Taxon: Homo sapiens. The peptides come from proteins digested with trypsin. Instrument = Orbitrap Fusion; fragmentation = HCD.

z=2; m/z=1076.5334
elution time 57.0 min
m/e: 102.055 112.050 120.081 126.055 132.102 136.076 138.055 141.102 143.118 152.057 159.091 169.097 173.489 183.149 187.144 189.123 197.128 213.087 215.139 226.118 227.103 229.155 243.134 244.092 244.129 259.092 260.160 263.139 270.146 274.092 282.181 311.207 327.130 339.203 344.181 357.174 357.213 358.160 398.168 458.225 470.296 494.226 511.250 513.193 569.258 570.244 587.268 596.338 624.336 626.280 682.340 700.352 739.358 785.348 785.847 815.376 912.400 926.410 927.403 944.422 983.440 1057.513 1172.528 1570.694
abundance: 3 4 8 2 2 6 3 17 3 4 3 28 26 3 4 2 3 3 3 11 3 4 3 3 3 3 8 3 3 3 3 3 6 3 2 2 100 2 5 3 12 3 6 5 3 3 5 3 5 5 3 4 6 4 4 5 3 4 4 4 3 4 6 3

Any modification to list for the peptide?
No.

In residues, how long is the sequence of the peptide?
Residues: 20.

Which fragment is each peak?
132.102 y(1) +L; 189.123 y(2) +G; 260.160 y(3) +A; 357.213 y(4) +P; 470.296 y(5) +L; 215.139 b(2) +TL; 344.181 b(3) +E; 458.225 b(4) +N; 587.268 b(5) +E; 700.352 b(6) +L; 815.376 b(7) +D; 944.422 b(8) +E; 1057.513 b(9) +L; 1172.528 b(10) +D; 339.203 y(4)-H2O; 197.128 b(2)-H2O; 569.258 b(5)-H2O; 570.244 b(5)-NH3; 682.340 b(6)-H2O; 926.410 b(8)-H2O; 927.403 b(8)-NH3; 187.144 a(2); 141.102 int. PA-CO; 169.097 int. PA; 213.087 int. DP; 226.118 int. PAG; 243.134 int. LE; 244.092 int. EN; 282.181 int. LPA; 327.130 int. PDN; 357.174 int. LEN; 358.160 int. ELD; 398.168 int. PDNA; 511.250 int. PDNAL; 624.336 int. PDNALL; 102.055 imm. E

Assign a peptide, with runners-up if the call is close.
TLENELDELDPDNALLPAGL (near certain)